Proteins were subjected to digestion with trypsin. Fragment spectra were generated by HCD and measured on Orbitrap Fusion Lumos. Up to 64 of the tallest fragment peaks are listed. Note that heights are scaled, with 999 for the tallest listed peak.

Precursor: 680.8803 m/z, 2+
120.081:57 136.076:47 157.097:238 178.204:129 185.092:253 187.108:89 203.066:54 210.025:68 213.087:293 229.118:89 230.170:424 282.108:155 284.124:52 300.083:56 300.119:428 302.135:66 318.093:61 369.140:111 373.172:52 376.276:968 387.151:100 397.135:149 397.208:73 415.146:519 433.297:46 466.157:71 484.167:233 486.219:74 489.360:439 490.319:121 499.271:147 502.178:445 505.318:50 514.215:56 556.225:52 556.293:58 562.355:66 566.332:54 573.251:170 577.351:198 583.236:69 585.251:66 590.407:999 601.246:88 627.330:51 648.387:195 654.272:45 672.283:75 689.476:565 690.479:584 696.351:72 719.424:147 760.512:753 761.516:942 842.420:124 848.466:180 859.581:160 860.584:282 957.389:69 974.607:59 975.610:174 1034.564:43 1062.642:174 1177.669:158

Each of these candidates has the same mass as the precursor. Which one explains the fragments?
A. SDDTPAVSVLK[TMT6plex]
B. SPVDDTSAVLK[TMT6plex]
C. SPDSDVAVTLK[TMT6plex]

C

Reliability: very strong, 99%
Annotated peaks:
mz,ion
376.276,y1+
489.360,y2+
590.407,y3+
689.476,y4+
760.512,y5+
859.581,y6+
974.607,y7+
185.092,b2+
300.119,b3+
387.151,b4+
502.178,b5+
601.246,b6+
672.283,b7+
282.108,b3-H2O+
369.140,b4-H2O+
484.167,b5-H2O+
583.236,b6-H2O+
654.272,b7-H2O+
157.097,a2+
573.251,a6+
203.066,internal DS
213.087,internal PD
284.124,internal SDV-H2O
300.083,internal DSD-H2O
302.135,internal SDV
318.093,internal DSD
373.172,internal SDVA
415.146,internal PDSD
514.215,internal PDSDV
585.251,internal PDSDVA
230.170,intact tag